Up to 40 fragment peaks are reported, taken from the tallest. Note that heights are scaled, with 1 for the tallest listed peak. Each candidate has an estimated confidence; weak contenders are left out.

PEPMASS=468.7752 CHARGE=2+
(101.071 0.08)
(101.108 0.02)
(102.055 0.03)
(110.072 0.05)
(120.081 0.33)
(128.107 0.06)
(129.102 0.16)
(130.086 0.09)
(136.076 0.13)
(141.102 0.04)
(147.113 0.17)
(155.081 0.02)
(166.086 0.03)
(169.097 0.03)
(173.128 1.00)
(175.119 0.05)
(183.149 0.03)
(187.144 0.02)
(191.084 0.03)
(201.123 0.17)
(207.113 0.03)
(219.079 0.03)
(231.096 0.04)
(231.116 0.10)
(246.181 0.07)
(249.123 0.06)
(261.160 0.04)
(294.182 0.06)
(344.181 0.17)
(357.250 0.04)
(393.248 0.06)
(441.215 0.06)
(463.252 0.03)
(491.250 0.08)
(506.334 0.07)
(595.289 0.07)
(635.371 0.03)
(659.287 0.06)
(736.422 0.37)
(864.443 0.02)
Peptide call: TVTELFVK (confidence 99%)
Modifications: none
Chemical formula: C44H73N9O13
Theoretical neutral mass: 935.5328 Da
Precursor error: +3.3 ppm
From protein: Myosin-binding protein C, cardiac-type (mybpc3, A0A1L1QZU5)
Protein positions: 453-460
Stretches of unproven order: T1-V2
What each peak is:
- 147.113: y1
- 246.181: y2
- 393.248: y3
- 506.334: y4
- 635.371: y5
- 736.422: y6
- 201.123: b2
- 129.102: y1-H2O
- 130.086: y1-NH3
- 173.128: a2
- 231.096: internal TE
- 261.160: internal LF
- 344.181: internal TEL
- 491.250: internal TELF
- 101.108: Imm-K
- 102.055: Imm-E
- 120.081: Imm-F

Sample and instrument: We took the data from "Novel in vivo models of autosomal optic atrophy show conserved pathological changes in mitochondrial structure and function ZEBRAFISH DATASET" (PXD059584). Source species: Danio rerio. The sample: material: larval heads. Digestion was done with trypsin. MS instrument: Q Exactive. The software merged each recognised isotope cluster into one peak at charge 1.